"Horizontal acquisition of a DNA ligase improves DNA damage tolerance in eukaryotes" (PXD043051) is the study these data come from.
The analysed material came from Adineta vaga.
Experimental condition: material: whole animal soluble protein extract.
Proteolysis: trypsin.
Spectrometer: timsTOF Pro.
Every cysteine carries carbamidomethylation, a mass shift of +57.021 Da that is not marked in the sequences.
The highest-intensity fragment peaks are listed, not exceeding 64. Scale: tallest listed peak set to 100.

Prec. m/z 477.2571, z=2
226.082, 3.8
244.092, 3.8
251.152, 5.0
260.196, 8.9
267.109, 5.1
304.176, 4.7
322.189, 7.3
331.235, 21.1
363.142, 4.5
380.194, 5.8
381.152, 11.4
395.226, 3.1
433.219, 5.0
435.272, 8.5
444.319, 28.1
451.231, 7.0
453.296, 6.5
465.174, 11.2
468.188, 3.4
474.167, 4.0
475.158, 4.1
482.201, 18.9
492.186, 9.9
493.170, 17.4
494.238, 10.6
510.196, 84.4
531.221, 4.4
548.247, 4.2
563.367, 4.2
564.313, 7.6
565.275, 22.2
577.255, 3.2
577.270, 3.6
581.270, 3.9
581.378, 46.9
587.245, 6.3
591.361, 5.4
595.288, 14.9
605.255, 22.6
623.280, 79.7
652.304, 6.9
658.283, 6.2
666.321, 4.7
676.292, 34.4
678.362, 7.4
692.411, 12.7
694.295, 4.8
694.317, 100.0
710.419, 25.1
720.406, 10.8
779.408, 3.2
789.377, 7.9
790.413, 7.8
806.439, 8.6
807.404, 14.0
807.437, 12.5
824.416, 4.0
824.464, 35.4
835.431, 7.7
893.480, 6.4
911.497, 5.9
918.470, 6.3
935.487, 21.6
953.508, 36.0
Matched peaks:
694.317: b6
510.196: b4
623.280: b5
581.378: y5
953.508: p
824.464: y7
444.319: y4
710.419: y6
331.235: y3
482.201: a4
493.170: b4-NH3
595.288: a5
807.404: b7
692.411: y6-H2O
807.437: y7-NH3
381.152: int. NEH
494.238: int. NEHL
492.186: b4-H2O
260.196: y2
435.272: int. HLAL
322.189: int. HLA
451.231: int. EHLA
380.194: int. EHL
267.109: int. EH
251.152: int. HL
666.321: a6
363.142: int. NEH-H2O
244.092: b2
226.082: b2-H2O
779.408: a7
Peptide: [Acetyl]-SNEHLALK, probability 99%
Modifications: acetylation on the N-terminus
Theoretical neutral mass: 952.4978 Da
Error: +1.9 ppm
Order not shown by the fragments: none